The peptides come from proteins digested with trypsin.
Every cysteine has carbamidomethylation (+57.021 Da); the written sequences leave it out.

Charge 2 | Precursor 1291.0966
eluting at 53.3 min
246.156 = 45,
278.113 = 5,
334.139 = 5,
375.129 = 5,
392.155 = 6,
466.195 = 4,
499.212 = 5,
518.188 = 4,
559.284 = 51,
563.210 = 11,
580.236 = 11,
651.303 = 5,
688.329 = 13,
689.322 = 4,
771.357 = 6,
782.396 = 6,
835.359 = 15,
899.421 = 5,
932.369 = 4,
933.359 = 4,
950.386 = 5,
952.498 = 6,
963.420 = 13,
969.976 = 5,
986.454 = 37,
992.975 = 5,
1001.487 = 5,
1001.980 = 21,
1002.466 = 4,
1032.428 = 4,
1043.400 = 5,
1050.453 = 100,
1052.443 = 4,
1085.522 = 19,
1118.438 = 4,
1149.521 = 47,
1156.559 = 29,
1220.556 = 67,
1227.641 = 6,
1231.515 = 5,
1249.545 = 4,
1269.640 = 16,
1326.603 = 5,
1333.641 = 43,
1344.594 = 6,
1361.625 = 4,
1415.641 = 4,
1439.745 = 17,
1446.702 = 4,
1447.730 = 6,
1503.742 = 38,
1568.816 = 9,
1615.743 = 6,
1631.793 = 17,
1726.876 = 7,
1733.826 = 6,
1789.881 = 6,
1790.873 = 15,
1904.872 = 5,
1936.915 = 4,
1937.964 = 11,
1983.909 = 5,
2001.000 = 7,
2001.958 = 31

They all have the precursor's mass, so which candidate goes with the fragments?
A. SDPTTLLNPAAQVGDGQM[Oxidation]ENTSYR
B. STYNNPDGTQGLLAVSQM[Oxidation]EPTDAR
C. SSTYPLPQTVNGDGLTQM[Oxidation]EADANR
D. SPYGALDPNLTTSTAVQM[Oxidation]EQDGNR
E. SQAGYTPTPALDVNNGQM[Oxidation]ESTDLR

It's B: STYNNPDGTQGLLAVSQM[Oxidation]EPTDAR. How many b and y ions match? 0 for A, 18 for B, 2 for C, 0 for D and 0 for E.

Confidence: very high, 99%
Annotation:
  246.156 y2
  278.113 int. YN
  334.139 b3-H2O
  392.155 int. YNN
  466.195 b4
  499.212 int. PDGTQ
  559.284 y5
  563.210 b5-NH3
  580.236 b5
  688.329 y6
  835.359 y7
  899.421 y8-CH4SO
  932.369 b9-H2O
  933.359 b9-NH3
  950.386 b9
  963.420 y8
  986.454 y9-CH4SO
  992.975 y19-NH3^2
  1001.487 y19^2
  1032.428 y9-H2O
  1050.453 y9
  1085.522 y10-CH4SO
  1118.438 b11-NH3
  1149.521 y10
  1156.559 y11-CH4SO
  1220.556 y11
  1231.515 b12-NH3
  1269.640 y12-CH4SO
  1333.641 y12
  1344.594 b13-NH3
  1361.625 b13
  1415.641 b14-NH3
  1439.745 y14-CH4SO
  1503.742 y14
  1631.793 y15
  1789.881 y17
  1937.964 y19-CH4SO
  2001.958 y19